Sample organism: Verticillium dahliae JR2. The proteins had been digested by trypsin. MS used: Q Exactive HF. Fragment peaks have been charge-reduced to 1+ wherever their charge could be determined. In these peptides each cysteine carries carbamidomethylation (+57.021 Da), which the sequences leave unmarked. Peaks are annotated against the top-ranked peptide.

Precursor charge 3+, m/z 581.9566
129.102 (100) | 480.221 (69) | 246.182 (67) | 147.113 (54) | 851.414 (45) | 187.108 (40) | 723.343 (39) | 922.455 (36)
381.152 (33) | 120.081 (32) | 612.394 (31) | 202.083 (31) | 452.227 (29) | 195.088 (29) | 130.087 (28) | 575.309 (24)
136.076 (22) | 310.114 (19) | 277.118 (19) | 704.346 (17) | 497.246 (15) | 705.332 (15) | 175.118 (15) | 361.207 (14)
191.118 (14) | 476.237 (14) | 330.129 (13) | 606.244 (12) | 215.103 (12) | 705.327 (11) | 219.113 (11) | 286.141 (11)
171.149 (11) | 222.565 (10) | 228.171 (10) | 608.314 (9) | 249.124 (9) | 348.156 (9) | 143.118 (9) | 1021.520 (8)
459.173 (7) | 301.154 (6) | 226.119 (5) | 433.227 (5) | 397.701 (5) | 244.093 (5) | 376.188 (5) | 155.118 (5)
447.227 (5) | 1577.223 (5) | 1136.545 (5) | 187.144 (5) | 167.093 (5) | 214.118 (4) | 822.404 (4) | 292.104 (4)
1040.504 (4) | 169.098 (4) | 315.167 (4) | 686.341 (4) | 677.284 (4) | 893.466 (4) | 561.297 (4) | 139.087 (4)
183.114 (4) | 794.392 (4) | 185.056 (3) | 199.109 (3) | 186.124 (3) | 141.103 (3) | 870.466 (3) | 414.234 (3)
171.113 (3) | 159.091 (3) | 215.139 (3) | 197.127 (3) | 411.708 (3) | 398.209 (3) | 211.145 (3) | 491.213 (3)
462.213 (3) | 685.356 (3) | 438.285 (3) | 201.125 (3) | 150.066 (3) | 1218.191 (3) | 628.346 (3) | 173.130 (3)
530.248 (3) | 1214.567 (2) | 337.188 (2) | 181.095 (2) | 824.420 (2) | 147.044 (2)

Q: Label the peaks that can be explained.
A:
m/z 147.113: y1 +K
m/z 246.182: y2 +V
m/z 361.207: y3 +D
m/z 476.237: y4 +D
m/z 575.309: y5 +V
m/z 704.346: y6 +E
m/z 851.414: y7 +F
m/z 922.455: y8 +A
m/z 1021.520: y9 +V
m/z 1136.545: y10 +D
m/z 195.088: b2 +HG
m/z 310.114: b3 +D
m/z 381.152: b4 +A
m/z 480.221: b5 +V
m/z 608.314: b6 +K
m/z 723.343: b7 +D
m/z 822.404: b8 +V
m/z 411.708: b8^2
m/z 447.227: b9^2 +A
m/z 1040.504: b10 +F
m/z 129.102: y1-H2O
m/z 130.087: y1-NH3
m/z 228.171: y2-H2O
m/z 686.341: y6-H2O
m/z 292.104: b3-H2O
m/z 462.213: b5-H2O
m/z 705.332: b7-H2O
m/z 167.093: a2
m/z 452.227: a5
m/z 143.118: internal-AV-CO
m/z 171.113: internal-AV
m/z 187.108: internal-DV-CO
m/z 191.118: internal-AF-CO
m/z 215.103: internal-DV
m/z 219.113: internal-AF
m/z 244.093: internal-GDA
m/z 249.124: internal-FE-CO
m/z 277.118: internal-FE
m/z 286.141: internal-DAV
m/z 330.129: internal-VDD
m/z 348.156: internal-AFE
m/z 376.188: internal-FEV
m/z 414.234: internal-DAVK
m/z 459.173: internal-EVDD
m/z 491.213: internal-FEVD
m/z 120.081: immonium F

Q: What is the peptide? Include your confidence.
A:
1) HGDAVKDVAFEVDDVK | 99%

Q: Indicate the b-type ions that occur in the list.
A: b2, b3, b4, b5, b6, b7, b8, b9 and b10.